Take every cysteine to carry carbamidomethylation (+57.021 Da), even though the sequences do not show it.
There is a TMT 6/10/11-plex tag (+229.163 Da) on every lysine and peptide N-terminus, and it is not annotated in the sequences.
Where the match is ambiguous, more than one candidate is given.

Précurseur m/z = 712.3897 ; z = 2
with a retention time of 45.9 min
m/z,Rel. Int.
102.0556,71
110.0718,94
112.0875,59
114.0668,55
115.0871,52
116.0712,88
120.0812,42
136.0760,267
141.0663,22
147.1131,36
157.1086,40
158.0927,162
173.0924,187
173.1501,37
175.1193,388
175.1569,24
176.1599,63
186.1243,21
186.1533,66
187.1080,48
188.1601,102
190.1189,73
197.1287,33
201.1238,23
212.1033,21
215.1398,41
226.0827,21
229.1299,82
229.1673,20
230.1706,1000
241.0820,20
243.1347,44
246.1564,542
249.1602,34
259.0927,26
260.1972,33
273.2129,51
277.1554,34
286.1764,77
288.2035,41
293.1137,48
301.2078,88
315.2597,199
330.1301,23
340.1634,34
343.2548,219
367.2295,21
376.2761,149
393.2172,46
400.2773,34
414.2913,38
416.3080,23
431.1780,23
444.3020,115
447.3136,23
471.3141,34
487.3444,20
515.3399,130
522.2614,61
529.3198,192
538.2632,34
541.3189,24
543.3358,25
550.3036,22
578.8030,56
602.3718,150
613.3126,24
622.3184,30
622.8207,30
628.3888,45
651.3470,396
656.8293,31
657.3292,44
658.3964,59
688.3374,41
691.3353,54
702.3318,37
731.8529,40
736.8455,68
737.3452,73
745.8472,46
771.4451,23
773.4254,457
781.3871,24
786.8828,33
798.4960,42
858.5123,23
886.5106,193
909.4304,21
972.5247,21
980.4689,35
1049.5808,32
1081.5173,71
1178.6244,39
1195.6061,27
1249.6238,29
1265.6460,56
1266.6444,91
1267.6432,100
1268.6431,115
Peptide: LTAE(+14.02)DLYEAR
P(correct): 90%
Formula: C60[13C]4H103N14[15N]O21 | Cleavages seen: 9 of 9 | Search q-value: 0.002 | Source protein: Plectin (Plec, Q9QXS1) | Location: 3791-3800 | Neutral mass: 1422.765 Da | Order taken from the database: none
Annotated peaks: 175.1193 -> y1, 246.1564 -> y2, 538.2632 -> y4, 651.3470 -> y5, 909.4304 -> y7, 980.4689 -> y8, 1081.5173 -> y9, 343.2548 -> b1, 444.3020 -> b2, 515.3399 -> b3, 658.3964 -> b4, 773.4254 -> b5, 886.5106 -> b6, 1049.5808 -> b7, 1178.6244 -> b8, 157.1086 -> y1-H2O, 158.0927 -> y1-NH3, 229.1299 -> y2-NH3, 315.2597 -> a1, 416.3080 -> a2, 487.3444 -> a3, 858.5123 -> a6, 173.0924 -> int. TA, 241.0820 -> int. E(+14.02)D-H2O, 249.1602 -> int. LY-CO, 259.0927 -> int. E(+14.02)D, 277.1554 -> int. LY, 293.1137 -> int. YE, 330.1301 -> int. AE(+14.02)D, 431.1780 -> int. TAE(+14.02)D, 102.0556 -> immonium E, 112.0875 -> immonium R-NH3, 136.0760 -> immonium Y, 230.1706 -> intact tag

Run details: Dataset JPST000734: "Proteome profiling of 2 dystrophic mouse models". Sample organism: Mus musculus. Conditions of this sample: strain: C57BL/6 background; material: tibialis anterior muscle; health: mixed: healthy and Duchenne muscular dystrophy models; time: 80 weeks of age; multiplexed genotypes: wild type, mdx, mdx52 (3 mice each); fraction: IEF fraction 41. The digesting enzyme was trypsin. Instrument used: Q Exactive. Fragmentation used: HCD.